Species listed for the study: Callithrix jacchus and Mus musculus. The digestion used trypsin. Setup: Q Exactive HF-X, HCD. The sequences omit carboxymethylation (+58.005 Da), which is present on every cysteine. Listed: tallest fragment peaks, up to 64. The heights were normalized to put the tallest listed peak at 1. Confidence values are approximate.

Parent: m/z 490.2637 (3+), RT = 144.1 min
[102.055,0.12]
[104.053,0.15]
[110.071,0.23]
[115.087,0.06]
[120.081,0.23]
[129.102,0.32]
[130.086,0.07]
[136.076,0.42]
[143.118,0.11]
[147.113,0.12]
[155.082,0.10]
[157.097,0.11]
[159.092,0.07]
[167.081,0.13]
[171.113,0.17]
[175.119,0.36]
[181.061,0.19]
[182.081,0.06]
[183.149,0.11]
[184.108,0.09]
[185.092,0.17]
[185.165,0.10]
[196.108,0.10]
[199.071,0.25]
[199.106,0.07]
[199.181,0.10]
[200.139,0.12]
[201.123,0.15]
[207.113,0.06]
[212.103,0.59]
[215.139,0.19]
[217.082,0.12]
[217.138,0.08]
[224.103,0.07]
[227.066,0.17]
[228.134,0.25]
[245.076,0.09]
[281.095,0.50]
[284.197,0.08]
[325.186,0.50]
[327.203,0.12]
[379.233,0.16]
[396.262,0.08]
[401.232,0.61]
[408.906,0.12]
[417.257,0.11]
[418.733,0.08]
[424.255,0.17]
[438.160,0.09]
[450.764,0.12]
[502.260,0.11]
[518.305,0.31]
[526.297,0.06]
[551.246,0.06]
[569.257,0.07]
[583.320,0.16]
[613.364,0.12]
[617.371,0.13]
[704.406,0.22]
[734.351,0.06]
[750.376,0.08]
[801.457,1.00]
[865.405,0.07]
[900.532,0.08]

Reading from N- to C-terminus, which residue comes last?
R, arginine.

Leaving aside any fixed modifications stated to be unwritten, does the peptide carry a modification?
No, none to report.

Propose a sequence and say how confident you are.
EDPNLVPSVTNKR
Estimated confidence: firm

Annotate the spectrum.
102.055 = a1 | 175.119 = y1 | 217.082 = a2 | 227.066 = b2-H2O | 245.076 = b2 | 325.186 = int(PNL) | 327.203 = int(NLV) | 401.232 = y7++ | 408.906 = y11+++ | 417.257 = y3 | 424.255 = int(PNLV) | 438.160 = b4-H2O | 450.764 = y8++ | 518.305 = y4 | 551.246 = b5-H2O | 569.257 = b5 | 617.371 = y5 | 704.406 = y6 | 801.457 = y7 | 900.532 = y8